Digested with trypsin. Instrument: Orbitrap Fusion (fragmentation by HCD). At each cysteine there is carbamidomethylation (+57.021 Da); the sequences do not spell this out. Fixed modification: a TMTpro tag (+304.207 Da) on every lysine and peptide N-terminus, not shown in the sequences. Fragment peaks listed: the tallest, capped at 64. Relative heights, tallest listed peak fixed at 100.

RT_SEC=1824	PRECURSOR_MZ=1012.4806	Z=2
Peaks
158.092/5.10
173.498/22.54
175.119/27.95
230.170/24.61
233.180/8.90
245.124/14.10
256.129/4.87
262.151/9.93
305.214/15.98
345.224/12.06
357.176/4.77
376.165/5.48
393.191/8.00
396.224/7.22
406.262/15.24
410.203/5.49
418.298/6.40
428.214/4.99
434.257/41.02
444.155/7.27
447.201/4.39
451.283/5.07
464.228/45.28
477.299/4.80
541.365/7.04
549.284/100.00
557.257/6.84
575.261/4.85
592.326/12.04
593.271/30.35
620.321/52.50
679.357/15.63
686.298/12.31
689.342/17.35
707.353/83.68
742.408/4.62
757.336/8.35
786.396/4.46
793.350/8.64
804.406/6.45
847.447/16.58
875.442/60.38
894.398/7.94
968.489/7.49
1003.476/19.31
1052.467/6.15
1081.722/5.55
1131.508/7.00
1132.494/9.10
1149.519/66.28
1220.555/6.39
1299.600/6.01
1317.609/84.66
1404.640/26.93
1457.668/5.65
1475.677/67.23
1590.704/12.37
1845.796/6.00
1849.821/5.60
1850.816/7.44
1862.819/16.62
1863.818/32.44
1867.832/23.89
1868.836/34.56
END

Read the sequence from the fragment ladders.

Precursor neutral mass is 2022.947 Da (m/z 1012.4806, charge state 2+).

y series, C-terminal residue first, counted from water plus a proton (19.018):
y1 175.119: +156.101 = R
y2 262.151: +87.032 = S
y3 393.191: +131.040 = M
y4 464.228: +71.037 = A
y5 593.271: +129.043 = E
y7 793.350: +200.079 = perhaps A + E (order unknown)
y8 894.398: +101.048 = T
y10 1052.467: +158.069 = perhaps A + S, or G + T (order unknown)
y11 1149.519: +97.052 = P
y12 1220.555: +71.036 = A
y13 1317.609: +97.054 = P
y14 1404.640: +87.031 = S
y15 1475.677: +71.037 = A
y16 1590.704: +115.027 = D
Remaining mass between the last y ion and MH+: 433.25 = E with the terminal +304.21

For the b series, read from the N-terminus and start from a proton (1.007):
b1 434.257: +433.250 = E with the terminal +304.21
b2 549.284: +115.027 = D
b3 620.321: +71.037 = A
b4 707.353: +87.032 = S
b5 804.406: +97.053 = P
b6 875.442: +71.036 = A

Result: EDASPAP{158.069}T{200.079}EAMSR, incomplete where a mass is shown.

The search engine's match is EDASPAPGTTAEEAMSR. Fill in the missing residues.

158.069: GT, 158.069 by calculation
200.079: AE, 200.080 by calculation
Calculated mass 2022.949 Da; observed 2022.947 Da.

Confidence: high, 99%
Identified fragments:
- y1-NH3, 158.092
- y1, 175.119
- y2-NH3, 245.124
- int(ASP), 256.129
- y2, 262.151
- intact tag, 305.214
- int(PGTT), 357.176
- y3-NH3, 376.165
- y3, 393.191
- a1, 406.262
- int(PGTTA), 428.214
- b1, 434.257
- y4-NH3, 447.201
- y4, 464.228
- b2, 549.284
- int(PGTTAE), 557.257
- y11²⁺, 575.261
- a3, 592.326
- y5, 593.271
- b3, 620.321
- a4, 679.357
- b4-H2O, 689.342
- b4, 707.353
- b5-H2O, 786.396
- y7, 793.350
- b5, 804.406
- a6, 847.447
- b6, 875.442
- y8, 894.398
- prec-H2O²⁺, 1003.476
- y10, 1052.467
- y11-H2O, 1131.508
- y11-NH3, 1132.494
- y11, 1149.519
- y12, 1220.555
- y13-H2O, 1299.600
- y13, 1317.609
- y14, 1404.640
- y15-H2O, 1457.668
- y15, 1475.677
- y16, 1590.704